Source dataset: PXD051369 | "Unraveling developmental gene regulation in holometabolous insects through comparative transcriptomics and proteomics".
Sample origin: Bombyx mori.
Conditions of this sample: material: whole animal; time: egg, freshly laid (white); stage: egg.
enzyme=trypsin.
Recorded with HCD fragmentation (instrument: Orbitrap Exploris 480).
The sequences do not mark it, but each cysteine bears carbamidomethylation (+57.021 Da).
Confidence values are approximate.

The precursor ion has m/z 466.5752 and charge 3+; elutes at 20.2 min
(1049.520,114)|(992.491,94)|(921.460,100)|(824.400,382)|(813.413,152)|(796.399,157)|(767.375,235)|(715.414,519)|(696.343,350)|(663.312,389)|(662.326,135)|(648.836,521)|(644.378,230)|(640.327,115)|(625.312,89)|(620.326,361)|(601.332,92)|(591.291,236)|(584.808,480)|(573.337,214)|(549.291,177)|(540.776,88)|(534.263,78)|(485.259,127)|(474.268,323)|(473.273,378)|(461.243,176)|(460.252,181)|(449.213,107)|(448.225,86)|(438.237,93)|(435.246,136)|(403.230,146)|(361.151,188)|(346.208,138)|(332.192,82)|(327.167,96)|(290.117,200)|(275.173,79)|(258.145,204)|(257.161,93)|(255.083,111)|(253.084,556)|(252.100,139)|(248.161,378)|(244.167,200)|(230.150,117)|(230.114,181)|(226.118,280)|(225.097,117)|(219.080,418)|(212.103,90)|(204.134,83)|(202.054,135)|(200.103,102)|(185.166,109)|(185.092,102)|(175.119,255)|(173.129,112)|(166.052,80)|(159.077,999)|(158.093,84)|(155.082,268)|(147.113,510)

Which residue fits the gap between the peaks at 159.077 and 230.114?
Between the peaks lies a gap of 71.037, matching alanine (A), for which the residue mass is 71.037.

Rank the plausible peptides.
TGAAQRPN[Deamidated]GAPQTK (95%)

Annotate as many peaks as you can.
{"147.113": "y1", "159.077": "b2", "200.103": "int GAA", "212.103": "b3-18", "226.118": "int GAP", "230.114": "b3", "230.150": "y2-18", "248.161": "y2", "327.167": "int PQT", "473.273": "y4", "485.259": "y9^2", "540.776": "y10-17^2", "549.291": "y10^2", "584.808": "y11^2", "601.332": "y6", "620.326": "y12^2", "640.327": "y13-17^2", "648.836": "y13^2", "813.413": "y8"}

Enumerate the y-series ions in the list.
y1, y2, y4, y6, y8, y9, y10, y11, y12 and y13.